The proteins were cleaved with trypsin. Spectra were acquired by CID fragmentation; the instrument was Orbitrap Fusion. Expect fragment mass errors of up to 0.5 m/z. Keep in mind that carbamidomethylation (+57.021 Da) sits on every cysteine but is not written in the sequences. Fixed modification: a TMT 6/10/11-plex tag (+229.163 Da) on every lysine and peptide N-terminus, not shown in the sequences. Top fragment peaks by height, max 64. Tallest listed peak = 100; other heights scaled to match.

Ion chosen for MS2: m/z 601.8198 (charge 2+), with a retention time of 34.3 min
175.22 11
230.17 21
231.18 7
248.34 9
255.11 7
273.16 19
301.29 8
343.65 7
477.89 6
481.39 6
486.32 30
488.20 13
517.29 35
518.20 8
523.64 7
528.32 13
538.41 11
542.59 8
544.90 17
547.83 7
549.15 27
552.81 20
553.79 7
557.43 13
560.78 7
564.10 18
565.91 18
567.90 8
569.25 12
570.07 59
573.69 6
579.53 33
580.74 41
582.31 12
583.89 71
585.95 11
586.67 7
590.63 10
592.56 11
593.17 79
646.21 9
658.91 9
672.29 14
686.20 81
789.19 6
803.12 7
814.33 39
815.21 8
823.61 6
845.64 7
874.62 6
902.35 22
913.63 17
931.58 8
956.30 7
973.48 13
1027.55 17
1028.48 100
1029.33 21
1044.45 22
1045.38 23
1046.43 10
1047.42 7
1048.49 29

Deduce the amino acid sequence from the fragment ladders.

With a charge of 2+, the precursor at m/z 601.8198 amounts to 1201.625 Da as a neutral molecule.

With water plus a proton (19.018) as the starting point, the y ladder from the C-terminus reads:
y1 175.22: +156.20 = R
y 517.29: +342.07 = a gap that fits R + W (order open)
y 646.21: +128.92 = E
y 902.35: +256.14 = maybe Q + Q
What remains between the final y ion and the whole peptide (MH+)? 300.28 = A with the terminal +229.16

b series, reading in from the N-terminus, initial value a proton (1.007):
b1 301.29: +300.28 = A with the terminal +229.16
b3 486.32: +185.03 = a gap that fits A + N, or G + Q (order open)
b4 557.43: +71.11 = A
b5 686.20: +128.77 = E
b6 814.33: +128.13 = Q
b7 913.63: +99.30 = V
b8 1028.48: +114.85 = D
What is left from the last b ion to MH+ less water: 156.14 = R

Together the steps give A{185.03}AEQVDR, with each open stretch written as its mass.

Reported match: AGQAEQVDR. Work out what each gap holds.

GQ accounts for the 185.03 gap (calc. 185.080).
The whole peptide comes to 1201.625 Da, against 1201.625 measured.

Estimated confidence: secure, 99%
Identified fragments: y1 175.22; y4 517.29; y5 646.21; y8 902.35; b1 301.29; b3 486.32; b4 557.43; b5 686.20; b6 814.33; b7 913.63; b8 1028.48; a1 273.16; p-H2O²⁺ 593.17; y4 13C 518.20; b6 13C 815.21; b8 13C 1029.33